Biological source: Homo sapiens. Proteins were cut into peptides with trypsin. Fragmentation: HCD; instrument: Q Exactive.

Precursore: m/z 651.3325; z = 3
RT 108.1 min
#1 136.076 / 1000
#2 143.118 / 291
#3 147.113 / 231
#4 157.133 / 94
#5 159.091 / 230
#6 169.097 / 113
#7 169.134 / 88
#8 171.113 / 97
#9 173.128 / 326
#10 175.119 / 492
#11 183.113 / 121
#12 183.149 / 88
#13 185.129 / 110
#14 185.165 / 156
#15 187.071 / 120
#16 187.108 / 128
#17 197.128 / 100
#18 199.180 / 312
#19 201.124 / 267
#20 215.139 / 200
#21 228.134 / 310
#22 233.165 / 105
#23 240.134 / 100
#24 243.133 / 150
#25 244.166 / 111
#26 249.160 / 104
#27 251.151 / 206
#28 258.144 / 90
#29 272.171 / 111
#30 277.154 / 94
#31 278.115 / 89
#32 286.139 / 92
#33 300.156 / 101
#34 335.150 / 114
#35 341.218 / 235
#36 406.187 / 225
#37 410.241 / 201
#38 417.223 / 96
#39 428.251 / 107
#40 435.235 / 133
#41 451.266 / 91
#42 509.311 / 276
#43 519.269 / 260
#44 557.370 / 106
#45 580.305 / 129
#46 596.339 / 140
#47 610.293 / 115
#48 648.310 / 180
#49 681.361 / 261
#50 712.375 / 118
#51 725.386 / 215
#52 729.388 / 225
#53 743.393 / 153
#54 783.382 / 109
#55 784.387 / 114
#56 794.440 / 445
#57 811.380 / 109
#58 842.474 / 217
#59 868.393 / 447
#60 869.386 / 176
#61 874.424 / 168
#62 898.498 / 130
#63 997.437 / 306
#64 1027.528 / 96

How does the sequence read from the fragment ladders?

The precursor m/z of 651.3325 at charge 3+ translates to a neutral mass of 1950.976 Da.

y ions: C-terminus first, starting mass water plus a proton (19.018):
y1 175.119: +156.101 = R
y2 335.150: +160.031 = C(+57.02)
y3 406.187: +71.037 = A
y4 519.269: +113.082 = L/I
y5 648.310: +129.041 = E
y6 811.380: +163.070 = Y
y7 868.393: +57.013 = G
y8 997.437: +129.044 = E
End of the y ladder to MH+: 954.55 = a gap, not read here

Here is the b series, read from the N-terminus and starting from a proton (1.007):
b1 171.113: +170.106 = L/I with the terminal +57.02
b2 228.134: +57.021 = G
b3 341.218: +113.084 = L/I
b4 428.251: +87.033 = S
b? 743.393: +315.142 = a gap, not read here

Across the two ladders, b 743.393 to the complement of y 997.437: 212.16 = a gap consistent with L/I + V

What the steps support is (cam)-LGLS<315.142><212.16>EGYELAC(cam)R; they leave the rest open. I and L are not distinguished.

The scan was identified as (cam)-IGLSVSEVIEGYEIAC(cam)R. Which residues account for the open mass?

- VSE: calculated 315.143, observed 315.142
- VI: calculated 212.152, observed 212.16
Total: 1950.972 Da calculated, 1950.976 Da from the precursor.

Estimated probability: 90%
Assignments:
mz,ion
136.076,Imm-Y
143.118,a1
157.133,IA-CO internal
169.097,SV-H2O internal
171.113,b1
173.128,LS-CO internal
175.119,y1
183.113,LS-H2O internal
185.129,IA internal
187.071,EG internal
187.108,SV internal
201.124,LS internal
215.139,IE-CO internal
228.134,b2
240.134,GLS-H2O internal
243.133,IE internal
258.144,GLS internal
300.156,IEG internal
335.150,y2
341.218,b3
406.187,y3
410.241,b4-H2O
428.251,b4
509.311,b5-H2O
519.269,y4
596.339,b6-H2O
648.310,y5
725.386,b7-H2O
743.393,b7
811.380,y6
868.393,y7
997.437,y8